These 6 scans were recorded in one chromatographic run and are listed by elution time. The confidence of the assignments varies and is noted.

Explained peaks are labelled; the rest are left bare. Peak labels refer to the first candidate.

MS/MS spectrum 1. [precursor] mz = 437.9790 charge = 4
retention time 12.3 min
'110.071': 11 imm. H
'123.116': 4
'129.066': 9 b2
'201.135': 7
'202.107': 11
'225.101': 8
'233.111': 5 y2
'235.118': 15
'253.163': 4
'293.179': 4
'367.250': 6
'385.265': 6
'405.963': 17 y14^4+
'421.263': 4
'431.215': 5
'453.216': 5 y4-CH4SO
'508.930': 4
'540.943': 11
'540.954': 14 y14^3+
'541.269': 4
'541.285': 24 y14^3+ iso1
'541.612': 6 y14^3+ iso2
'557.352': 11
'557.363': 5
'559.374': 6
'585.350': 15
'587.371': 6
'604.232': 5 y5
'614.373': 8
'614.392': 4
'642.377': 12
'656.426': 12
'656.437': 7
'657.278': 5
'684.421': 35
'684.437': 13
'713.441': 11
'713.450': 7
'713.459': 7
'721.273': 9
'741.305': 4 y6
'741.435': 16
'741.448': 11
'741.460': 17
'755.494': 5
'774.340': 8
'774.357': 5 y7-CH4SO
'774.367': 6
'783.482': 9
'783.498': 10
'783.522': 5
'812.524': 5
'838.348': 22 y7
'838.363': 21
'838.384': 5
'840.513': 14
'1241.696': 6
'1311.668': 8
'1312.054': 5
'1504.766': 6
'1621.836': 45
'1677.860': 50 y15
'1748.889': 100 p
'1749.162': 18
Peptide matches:
- AGPIRAFVVPHSHM(+15.99)DV (confidence 90%)
Modified residues: oxidation on M14; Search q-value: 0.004

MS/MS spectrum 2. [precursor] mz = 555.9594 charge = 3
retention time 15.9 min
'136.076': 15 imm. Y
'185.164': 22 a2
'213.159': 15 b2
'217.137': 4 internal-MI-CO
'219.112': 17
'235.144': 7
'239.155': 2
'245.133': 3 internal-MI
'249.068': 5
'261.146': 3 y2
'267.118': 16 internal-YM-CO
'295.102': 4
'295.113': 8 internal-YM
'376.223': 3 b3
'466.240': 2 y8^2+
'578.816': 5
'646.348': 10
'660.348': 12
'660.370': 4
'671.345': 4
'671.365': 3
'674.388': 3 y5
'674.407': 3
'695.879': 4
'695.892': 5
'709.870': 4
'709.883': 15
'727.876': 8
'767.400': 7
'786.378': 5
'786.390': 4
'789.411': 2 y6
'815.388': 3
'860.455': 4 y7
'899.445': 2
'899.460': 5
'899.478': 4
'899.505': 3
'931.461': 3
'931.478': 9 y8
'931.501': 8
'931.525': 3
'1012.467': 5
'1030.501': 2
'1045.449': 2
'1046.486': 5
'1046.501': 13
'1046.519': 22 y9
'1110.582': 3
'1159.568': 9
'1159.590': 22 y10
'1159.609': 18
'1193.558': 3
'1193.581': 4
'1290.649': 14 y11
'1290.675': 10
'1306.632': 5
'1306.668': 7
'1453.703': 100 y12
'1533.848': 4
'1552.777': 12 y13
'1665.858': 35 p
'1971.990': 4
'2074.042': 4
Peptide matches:
- IVYMIDAADREKIE (confidence 99%)
Modified residues: none; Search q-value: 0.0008

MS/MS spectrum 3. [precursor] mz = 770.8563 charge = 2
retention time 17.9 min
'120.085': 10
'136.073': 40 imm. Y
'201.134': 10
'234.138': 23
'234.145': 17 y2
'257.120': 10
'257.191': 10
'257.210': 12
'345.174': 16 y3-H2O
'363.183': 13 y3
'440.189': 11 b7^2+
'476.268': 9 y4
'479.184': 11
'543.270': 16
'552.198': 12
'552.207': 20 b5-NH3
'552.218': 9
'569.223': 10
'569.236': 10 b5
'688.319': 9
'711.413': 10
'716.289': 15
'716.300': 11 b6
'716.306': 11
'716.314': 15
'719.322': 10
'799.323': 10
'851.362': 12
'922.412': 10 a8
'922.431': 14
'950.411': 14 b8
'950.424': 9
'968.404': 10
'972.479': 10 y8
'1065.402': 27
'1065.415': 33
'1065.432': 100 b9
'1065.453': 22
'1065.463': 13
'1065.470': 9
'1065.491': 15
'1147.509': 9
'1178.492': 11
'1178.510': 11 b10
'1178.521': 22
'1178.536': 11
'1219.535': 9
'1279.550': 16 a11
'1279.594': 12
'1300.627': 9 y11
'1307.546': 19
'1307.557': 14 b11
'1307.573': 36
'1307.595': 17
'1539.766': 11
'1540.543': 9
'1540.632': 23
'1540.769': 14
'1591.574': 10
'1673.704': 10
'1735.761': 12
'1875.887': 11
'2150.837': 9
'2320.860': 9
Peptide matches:
- (-17.03)-QEGRDFYADLESK (confidence 99%)
Modified residues: cyclisation to pyroglutamate on the N-terminus; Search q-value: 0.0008

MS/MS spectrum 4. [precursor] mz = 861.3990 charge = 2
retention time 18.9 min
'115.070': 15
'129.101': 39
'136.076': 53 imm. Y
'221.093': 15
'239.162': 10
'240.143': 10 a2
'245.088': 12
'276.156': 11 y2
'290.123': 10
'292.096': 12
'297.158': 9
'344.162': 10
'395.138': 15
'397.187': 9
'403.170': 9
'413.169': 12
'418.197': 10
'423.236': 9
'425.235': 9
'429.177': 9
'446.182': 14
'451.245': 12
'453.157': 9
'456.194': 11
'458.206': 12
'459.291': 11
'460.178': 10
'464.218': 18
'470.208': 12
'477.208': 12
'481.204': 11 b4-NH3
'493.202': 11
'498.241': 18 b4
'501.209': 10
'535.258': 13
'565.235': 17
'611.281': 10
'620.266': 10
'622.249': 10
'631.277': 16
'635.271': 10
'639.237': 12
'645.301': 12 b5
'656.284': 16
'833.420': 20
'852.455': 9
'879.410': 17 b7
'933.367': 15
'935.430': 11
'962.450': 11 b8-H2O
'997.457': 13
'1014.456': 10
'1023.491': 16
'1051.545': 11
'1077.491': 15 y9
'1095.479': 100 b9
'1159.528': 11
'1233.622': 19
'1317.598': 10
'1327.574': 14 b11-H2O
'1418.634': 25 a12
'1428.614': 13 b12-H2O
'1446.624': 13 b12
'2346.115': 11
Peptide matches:
- (-17.03)-QRTEFSFTDYSTKE (confidence 90%)
Modified residues: cyclisation to pyroglutamate on the N-terminus; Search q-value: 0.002

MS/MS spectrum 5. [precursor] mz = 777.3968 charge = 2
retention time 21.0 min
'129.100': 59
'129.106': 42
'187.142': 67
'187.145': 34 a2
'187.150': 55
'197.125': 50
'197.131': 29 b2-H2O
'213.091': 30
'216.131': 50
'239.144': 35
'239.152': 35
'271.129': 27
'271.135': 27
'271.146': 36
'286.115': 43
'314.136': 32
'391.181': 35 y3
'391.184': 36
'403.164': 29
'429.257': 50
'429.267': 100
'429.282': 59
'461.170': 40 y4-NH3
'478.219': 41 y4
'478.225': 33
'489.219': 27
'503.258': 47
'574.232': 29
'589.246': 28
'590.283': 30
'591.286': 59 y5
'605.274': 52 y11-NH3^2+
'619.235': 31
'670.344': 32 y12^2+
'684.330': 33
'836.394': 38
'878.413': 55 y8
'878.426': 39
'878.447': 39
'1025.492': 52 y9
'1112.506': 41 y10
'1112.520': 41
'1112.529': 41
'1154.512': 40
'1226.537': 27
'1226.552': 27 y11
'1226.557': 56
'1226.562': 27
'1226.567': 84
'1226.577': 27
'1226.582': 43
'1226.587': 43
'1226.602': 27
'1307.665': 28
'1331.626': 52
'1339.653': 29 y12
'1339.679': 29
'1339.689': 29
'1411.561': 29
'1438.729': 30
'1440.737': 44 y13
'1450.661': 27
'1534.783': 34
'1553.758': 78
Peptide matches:
- ITINSFGTELSKED (confidence 50%)
- ITLNSFGTELSKED (confidence 50%)

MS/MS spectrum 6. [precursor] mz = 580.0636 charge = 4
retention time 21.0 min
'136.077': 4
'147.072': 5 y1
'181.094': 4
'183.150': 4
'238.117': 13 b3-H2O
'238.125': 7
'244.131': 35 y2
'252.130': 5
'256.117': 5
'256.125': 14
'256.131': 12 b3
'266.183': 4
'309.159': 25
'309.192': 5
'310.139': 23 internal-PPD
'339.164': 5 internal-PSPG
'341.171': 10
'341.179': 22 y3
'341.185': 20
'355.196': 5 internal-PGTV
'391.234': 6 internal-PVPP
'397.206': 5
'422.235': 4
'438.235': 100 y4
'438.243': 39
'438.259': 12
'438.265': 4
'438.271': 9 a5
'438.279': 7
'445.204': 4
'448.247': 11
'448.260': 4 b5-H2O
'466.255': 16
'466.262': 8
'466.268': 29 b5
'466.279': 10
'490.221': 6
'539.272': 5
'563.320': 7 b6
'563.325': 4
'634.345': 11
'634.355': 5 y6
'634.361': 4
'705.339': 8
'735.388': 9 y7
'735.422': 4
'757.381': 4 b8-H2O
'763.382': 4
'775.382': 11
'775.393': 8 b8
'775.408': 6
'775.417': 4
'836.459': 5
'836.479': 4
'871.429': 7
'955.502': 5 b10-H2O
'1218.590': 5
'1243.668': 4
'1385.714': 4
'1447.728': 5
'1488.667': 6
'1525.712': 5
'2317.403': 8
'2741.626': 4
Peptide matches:
- PGTPLPPDPTAPSPGTVTPVPPPQ (confidence 90%)
Modified residues: none; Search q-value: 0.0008

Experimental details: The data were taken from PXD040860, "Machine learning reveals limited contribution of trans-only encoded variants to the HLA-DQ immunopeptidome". Species of origin: Homo sapiens. Recorded for this sample: run type: fraction series; strain: IHW09061; material: HLA-homozygous B lymphoblastoid cells; medium: RPMI with 15% fetal bovine serum and sodium pyruvate; extract: HLA-DQ-bound peptides (SPVL3 antibody affinity eluate); fraction: RP-HPLC fraction 21. Keep in mind that nobody digested this sample with a protease before measuring it. The instrument used was TripleTOF 5600.